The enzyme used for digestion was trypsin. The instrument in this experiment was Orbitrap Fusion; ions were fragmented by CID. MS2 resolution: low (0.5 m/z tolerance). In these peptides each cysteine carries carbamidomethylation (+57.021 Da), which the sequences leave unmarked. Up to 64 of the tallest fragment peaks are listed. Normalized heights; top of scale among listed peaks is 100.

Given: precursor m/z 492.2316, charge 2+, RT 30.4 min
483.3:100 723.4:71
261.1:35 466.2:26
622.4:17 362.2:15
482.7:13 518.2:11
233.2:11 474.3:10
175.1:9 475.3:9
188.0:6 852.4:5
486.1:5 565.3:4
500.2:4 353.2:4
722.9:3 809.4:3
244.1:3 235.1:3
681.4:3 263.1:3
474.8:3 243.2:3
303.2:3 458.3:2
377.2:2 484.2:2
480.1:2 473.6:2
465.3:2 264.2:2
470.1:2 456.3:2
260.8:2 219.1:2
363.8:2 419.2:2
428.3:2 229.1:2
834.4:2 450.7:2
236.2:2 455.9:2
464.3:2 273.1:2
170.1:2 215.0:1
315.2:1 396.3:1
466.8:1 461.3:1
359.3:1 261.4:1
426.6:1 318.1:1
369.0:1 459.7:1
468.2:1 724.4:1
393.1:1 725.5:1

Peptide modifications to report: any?
The answer is no.

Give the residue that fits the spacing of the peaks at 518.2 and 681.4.
Delta = 163.2; match: tyrosine (Y) (residue mass 163.1).

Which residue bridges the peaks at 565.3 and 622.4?
The two peaks differ by 57.1; this matches glycine (G), residue mass 57.0.

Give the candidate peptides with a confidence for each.
METGVYQR - 0.99

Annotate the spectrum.
175.1 [y1], 233.2 [a2], 243.2 [b2-H2O], 261.1 [b2], 303.2 [y2], 353.2 [y6-H2O++], 362.2 [b3 or y6++], 466.2 [y3], 483.3 [precursor-H2O++], 500.2 [b5-H2O], 518.2 [b5], 565.3 [y4], 622.4 [y5], 681.4 [b6], 723.4 [y6], 724.4 [y6 isotope], 809.4 [b7], 852.4 [y7]

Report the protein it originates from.
glutamate--tRNA ligase (AB1Y20_009695, A0AB34K5V5), residues 136 to 143.